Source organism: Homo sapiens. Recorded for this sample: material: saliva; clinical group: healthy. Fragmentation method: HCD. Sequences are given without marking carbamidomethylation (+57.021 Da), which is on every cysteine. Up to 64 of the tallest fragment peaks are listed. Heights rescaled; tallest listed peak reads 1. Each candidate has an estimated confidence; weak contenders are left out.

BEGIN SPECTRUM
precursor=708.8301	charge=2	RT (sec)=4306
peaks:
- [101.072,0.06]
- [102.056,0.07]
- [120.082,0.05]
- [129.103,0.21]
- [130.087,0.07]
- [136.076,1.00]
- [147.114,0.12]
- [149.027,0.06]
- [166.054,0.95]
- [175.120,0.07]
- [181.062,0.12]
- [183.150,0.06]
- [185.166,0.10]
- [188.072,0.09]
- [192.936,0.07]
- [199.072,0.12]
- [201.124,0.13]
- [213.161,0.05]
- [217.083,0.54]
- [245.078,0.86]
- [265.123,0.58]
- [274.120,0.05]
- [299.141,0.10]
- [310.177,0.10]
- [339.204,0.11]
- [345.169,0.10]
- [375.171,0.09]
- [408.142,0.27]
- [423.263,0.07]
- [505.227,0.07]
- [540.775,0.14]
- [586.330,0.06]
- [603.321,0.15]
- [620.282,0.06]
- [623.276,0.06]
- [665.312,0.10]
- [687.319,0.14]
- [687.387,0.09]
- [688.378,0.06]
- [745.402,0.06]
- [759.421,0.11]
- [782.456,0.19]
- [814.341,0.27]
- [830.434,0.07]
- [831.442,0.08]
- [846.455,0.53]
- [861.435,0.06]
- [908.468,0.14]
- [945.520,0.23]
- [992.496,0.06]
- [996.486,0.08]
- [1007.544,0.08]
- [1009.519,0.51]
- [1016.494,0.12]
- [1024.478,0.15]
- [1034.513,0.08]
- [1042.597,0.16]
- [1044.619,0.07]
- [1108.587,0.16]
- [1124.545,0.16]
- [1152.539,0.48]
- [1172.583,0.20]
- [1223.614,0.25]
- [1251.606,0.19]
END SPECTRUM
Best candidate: DEYYSRPLQVM[Oxidation] (very strong, 99%)
PTMs: oxidation on M11
Molecular formula: C62H93N15O21S
Error: +4.6 ppm
Intensity explained: 71%
Backbone bonds with an ion: 8 of 10
Protein match: Cystatin-D (CST5, P28325)
Position in protein: 62-72
Residues whose order the peaks leave open: D1-E2, P7-L8
Peaks accounted for: y1 (166.054) | y2 (265.123) | y5 (603.321) | y6 (759.421) | y7 (846.455) | y8 (1009.519) | y9 (1172.583) | b2 (245.078) | b3 (408.142) | b6 (814.341) | b8 (1024.478) | b9 (1152.539) | b10 (1251.606) | y2-CH4SO (201.124) | y3-H2O (375.171) | y7-CH4SO (782.456) | y8-CH4SO (945.520) | y8-NH3 (992.496) | y9-CH4SO (1108.587) | a2 (217.083) | a8 (996.486) | a9 (1124.545) | a10 (1223.614) | int. PLQ (339.204) | immonium Q (101.072) | immonium E (102.056) | immonium Y (136.076)